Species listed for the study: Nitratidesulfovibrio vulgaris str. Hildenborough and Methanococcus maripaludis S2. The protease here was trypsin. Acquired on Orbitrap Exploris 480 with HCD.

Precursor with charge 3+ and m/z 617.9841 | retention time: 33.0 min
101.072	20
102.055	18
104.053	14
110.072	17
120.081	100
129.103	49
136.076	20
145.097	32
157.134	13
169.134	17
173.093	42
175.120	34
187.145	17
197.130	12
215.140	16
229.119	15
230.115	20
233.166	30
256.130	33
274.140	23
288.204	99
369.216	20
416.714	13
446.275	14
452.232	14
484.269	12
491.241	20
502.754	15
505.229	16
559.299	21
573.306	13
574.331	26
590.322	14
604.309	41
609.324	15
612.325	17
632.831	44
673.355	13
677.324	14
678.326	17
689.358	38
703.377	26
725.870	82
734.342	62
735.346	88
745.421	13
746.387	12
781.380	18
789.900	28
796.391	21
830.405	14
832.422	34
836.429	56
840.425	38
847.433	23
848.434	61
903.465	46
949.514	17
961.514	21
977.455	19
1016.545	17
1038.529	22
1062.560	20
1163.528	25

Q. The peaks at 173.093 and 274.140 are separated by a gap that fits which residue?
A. Gap 101.047: threonine (T), residue mass 101.048.

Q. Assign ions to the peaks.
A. 175.120 [y_1]; 288.204 [y_2]; 502.754 [y_8++]; 559.299 [y_9++]; 632.831 [y_10++]; 725.870 [y_11++]; 789.900 [y_12++]; 840.425 [y_13++]; 173.093 [b_2]; 274.140 [b_3]; 735.346 [b_6]; 848.434 [b_7]; 781.380 [y_12-NH3++]; 256.130 [b_3-H2O]; 145.097 [a_2]; 229.119 [int. DL]; 230.115 [int. TQ]; 101.072 [imm. Q]; 102.055 [imm. E]; 104.053 [imm. M]; 120.081 [imm. F]

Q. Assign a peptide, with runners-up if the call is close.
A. ATTQWFIAMERNDLR
P(correct): 0.99
Likely interfering peptide: TATLLGWGMQR (2+, m/z 617.33): 491.241 [y_4]; 677.324 [y_5]; 734.342 [y_6]; 847.433 [y_7]